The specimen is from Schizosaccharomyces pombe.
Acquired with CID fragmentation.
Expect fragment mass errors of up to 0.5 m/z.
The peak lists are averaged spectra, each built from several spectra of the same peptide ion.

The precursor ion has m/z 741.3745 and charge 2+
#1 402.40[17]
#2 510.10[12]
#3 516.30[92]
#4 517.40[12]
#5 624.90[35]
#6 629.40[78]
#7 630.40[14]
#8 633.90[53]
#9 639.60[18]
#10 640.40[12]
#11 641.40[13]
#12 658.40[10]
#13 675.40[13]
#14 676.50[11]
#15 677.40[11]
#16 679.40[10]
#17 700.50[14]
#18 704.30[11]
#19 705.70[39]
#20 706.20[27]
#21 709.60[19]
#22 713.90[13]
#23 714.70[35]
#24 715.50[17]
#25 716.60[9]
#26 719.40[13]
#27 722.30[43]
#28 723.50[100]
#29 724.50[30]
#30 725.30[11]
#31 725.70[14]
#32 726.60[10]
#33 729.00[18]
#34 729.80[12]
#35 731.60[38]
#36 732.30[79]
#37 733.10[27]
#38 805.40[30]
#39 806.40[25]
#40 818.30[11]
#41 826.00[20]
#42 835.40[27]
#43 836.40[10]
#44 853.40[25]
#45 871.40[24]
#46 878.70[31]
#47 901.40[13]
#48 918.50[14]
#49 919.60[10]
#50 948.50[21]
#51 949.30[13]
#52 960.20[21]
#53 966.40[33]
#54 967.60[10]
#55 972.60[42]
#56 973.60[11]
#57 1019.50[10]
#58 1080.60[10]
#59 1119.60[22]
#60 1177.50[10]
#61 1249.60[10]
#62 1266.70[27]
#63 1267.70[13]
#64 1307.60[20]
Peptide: SQFM(ox)TEIINNIR
Confidence: 0.99
Modifications: oxidation on M4
Intensity explained: 47%
Bond coverage: 8 of 11
Protein match: ATP-binding cassette transporter abc2 (abc2, Q10185)
Species: Schizosaccharomyces pombe
Residues whose order the peaks leave open: S1-Q2, E6-I7, N10-I11
Annotation: 402.40 is y3 | 510.10 is b4 | 516.30 is y4 | 517.40 is y4 M+1 | 629.40 is y5 | 630.40 is y5 M+1 | 633.90 is y10 2+ | 722.30 is b6-H2O | 732.30 is prec-H2O 2+ | 835.40 is b7-H2O | 853.40 is b7 | 871.40 is y7 | 948.50 is b8-H2O | 966.40 is b8 | 967.60 is b8 M+1 | 972.60 is y8 | 973.60 is y8 M+1 | 1080.60 is b9 | 1119.60 is y9 | 1177.50 is b10-NH3 | 1249.60 is y10-NH3 | 1266.70 is y10 | 1267.70 is y10 M+1 | 1307.60 is b11